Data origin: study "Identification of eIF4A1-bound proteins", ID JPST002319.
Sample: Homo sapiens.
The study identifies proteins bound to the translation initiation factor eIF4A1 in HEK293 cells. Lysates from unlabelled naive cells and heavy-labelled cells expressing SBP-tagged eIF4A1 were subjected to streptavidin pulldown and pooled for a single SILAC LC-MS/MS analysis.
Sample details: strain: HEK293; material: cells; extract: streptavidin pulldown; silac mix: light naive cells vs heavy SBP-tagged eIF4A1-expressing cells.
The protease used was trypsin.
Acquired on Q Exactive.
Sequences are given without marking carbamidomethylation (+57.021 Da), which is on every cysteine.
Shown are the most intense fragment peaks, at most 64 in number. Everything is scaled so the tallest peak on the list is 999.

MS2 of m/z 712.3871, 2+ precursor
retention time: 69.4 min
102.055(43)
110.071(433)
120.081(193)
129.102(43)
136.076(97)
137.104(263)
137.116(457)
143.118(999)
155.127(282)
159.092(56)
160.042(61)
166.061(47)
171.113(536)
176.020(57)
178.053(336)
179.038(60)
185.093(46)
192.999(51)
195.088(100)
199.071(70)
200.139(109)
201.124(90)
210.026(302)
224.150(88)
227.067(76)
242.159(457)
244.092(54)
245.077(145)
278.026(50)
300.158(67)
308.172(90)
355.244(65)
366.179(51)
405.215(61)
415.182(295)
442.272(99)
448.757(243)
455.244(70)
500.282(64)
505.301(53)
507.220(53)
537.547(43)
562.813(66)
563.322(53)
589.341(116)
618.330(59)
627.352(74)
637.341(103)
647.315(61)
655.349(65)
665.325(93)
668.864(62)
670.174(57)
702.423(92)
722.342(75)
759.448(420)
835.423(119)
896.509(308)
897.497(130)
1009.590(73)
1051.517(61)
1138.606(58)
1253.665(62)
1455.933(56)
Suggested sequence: AVEDIHGLFSLSK[+8.0142]
Assignment confidence: 99%
Calculated mass: 1422.7598 Da; Share of listed intensity explained: 72%; Cleavages seen: 11 of 12; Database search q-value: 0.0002; Protein match: Eukaryotic translation initiation factor 3 subunit A (EIF3A, Q14152); Location: 252-264; Organism: Homo sapiens; Observed mass: 1422.760 Da; Order not shown by the fragments: A1-V2
Annotated peaks: {"y1": 155.127, "y2": 242.159, "y3": 355.244, "y4": 442.272, "y5": 589.341, "y6": 702.423, "y7": 759.448, "y8": 896.509, "y8(2+)": 448.757, "y9": 1009.590, "y9(2+)": 505.301, "y10(2+)": 562.813, "y11": 1253.665, "b2": 171.113, "b3": 300.158, "b4": 415.182, "b6": 665.325, "b7": 722.342, "b8": 835.423, "y1-H2O": 137.116, "y2-H2O": 224.150, "y11-H2O(2+)": 618.330, "b6-H2O": 647.315, "b10-H2O": 1051.517, "a2": 143.118, "internal-HG": 195.088, "internal-SL": 201.124, "internal-ED-H2O": 227.067, "internal-ED": 245.077, "internal-IHG": 308.172, "internal-DIH": 366.179, "internal-GLFS": 405.215, "imm. E": 102.055, "imm. H": 110.071, "imm. F": 120.081}